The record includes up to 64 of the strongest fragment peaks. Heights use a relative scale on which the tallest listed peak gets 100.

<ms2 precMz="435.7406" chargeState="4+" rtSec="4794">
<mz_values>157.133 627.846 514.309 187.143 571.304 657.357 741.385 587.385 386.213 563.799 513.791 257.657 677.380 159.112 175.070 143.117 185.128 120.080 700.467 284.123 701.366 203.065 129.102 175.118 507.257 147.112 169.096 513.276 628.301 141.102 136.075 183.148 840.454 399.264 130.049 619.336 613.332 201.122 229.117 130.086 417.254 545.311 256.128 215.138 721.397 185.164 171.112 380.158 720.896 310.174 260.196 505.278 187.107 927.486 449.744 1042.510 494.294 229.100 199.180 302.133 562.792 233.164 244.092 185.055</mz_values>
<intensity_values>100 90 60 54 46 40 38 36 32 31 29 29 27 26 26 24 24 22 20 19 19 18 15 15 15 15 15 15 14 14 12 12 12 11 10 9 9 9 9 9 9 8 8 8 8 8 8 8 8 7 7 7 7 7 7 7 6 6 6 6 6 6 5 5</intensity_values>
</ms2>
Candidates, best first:
1. ALDSVLDQLRDPNRK (confidence 0.99)
Elemental formula: C73H126N24O25
Calculated mass: 1738.9326 Da
Cleavages seen: 9 of 14
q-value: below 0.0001
Species: Sparus aurata
Neutral mass: 1738.933 Da
Stretches of unproven order: A1-L2, Q8-D11, N13-R14
Peak assignments: 129.102 [y1-H2O], 130.086 [y1-NH3], 147.112 [y1], 157.133 [a2], 185.128 [b2], 257.657 [y4^2], 284.123 [internal DSV-H2O], 302.133 [internal DSV], 417.254 [y3], 505.278 [y8-NH3^2], 513.276 [internal DQLR], 513.791 [y8^2], 514.309 [y4], 562.792 [y9-NH3^2], 571.304 [y9^2], 619.336 [y10-NH3^2], 627.846 [y10^2], 677.380 [y11^2], 720.896 [y12^2], 721.397 [y12^2 iso1]

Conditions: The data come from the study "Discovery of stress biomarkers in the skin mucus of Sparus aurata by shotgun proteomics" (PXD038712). Origin (species): Sparus aurata. Sample conditions: material: skin mucus; treatment: hypoxia. Proteins were subjected to digestion with trypsin. The instrument used was Q Exactive.